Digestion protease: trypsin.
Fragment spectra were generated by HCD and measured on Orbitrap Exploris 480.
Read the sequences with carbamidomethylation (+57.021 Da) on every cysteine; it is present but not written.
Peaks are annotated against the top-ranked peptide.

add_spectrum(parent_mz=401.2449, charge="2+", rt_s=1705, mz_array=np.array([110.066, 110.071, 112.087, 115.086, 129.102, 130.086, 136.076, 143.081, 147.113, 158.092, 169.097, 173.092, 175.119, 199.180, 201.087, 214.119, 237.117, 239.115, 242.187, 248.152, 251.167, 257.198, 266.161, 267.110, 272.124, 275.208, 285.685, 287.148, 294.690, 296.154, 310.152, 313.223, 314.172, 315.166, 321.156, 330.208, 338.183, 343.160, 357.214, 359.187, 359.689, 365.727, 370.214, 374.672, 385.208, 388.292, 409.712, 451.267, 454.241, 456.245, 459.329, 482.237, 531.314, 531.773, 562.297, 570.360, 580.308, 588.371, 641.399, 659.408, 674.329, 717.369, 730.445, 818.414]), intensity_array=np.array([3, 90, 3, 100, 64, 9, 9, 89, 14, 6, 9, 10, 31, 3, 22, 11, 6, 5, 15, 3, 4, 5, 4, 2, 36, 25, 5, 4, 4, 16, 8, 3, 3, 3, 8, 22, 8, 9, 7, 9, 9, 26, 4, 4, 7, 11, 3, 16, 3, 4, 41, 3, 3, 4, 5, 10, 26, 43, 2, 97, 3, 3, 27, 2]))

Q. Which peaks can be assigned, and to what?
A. {"a2": 115.09, "y6": 659.41, "b2": 143.08, "y1-H2O": 129.10, "y5": 588.37, "y4": 459.33, "internal-AAE": 272.12, "y7": 730.45, "y7++": 365.73, "y2": 275.21, "y6++": 330.21, "internal-AE": 201.09, "internal-LK": 242.19, "y1": 147.11, "y3": 388.29, "b3": 214.12, "internal-AE-CO": 173.09, "y5-H2O": 570.36, "b4": 343.16, "y1-NH3": 130.09, "y7-NH3++": 357.21, "internal-AEAL": 385.21, "y2-H2O": 257.20, "y5-H2O++": 285.69, "y5++": 294.69, "a4": 315.17, "internal-ALK": 313.22, "internal-EAL": 314.17, "y6-H2O": 641.40}

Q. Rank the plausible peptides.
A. AAAEALKK
ID confidence: almost certain, 99%
Likely also present: HKDTHEIYR (3+), giving y1 175.12, b2 266.16, y2 338.18, y3 451.27, b4 482.24, y4 580.31, y5 717.37, y6 818.41